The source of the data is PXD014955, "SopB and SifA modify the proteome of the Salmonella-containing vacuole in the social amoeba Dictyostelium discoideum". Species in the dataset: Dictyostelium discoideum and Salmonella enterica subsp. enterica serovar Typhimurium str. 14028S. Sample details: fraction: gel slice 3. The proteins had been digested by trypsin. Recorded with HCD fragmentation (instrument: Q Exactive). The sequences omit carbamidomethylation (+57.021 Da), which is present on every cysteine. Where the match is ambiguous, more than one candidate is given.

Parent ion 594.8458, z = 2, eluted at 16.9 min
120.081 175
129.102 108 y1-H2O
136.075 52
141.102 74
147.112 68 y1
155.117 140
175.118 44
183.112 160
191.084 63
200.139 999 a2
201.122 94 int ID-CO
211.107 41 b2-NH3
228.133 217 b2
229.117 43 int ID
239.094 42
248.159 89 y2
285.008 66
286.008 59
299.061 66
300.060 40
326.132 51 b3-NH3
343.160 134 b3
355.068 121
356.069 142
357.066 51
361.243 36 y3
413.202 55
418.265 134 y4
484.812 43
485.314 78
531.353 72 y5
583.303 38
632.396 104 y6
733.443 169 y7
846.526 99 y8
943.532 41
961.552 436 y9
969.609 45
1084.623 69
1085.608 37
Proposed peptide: NIDLTTLGLTK
Confidence in the match: 0.99
Modified residues: none
Chemical formula: C52H93N13O18
Backbone bonds with an ion: 9 of 10
Organism: Dictyostelium discoideum
Neutral mass: 1187.677 Da